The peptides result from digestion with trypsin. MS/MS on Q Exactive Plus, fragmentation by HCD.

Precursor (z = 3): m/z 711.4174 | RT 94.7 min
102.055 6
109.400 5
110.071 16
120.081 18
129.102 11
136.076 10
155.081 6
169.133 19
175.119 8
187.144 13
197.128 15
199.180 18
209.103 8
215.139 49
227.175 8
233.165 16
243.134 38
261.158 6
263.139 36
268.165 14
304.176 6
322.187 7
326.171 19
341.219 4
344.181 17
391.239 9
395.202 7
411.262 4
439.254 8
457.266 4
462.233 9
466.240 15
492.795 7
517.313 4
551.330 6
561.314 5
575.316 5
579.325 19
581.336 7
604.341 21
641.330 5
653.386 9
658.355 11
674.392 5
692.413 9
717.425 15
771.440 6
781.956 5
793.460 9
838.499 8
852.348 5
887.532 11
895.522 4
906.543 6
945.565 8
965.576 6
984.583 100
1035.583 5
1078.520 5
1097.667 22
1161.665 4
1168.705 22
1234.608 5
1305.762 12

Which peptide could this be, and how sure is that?
LETLIGSIHALPGLISQTIR
Certainty: very strong
Competing matches: -

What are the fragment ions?
E immonium 102.055, H immonium 110.071, int(PG) 155.081, y1 175.119, int(LI-CO) 199.180, int(HA) 209.103, a2 215.139, int(LI) 227.175, b2 243.134, int(LPG) 268.165, int(IHA) 322.187, b3-H2O 326.171, b3 344.181, int(GSIH) 395.202, b4-H2O 439.254, b4 457.266, y9(2+) 492.795, y4 517.313, y5 604.341, y12(2+) 653.386, y6 717.425, y15(2+) 781.956, y16(2+) 838.499, y8 887.532, y18(2+) 945.565, y9 984.583, b10 1035.583, y10 1097.667, y11 1168.705, y12 1305.762

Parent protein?
Small conductance calcium-activated potassium channel protein 2 (KCNN2, Q9H2S1), residues 514 to 533.

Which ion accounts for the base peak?
At m/z 984.583 the ion is y9, which denotes the last 9 residues (PGLISQTIR), charge 1+.

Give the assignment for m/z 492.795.
Peak at m/z 492.795, assigned y9(2+): the last 9 residues (PGLISQTIR), charge 2+.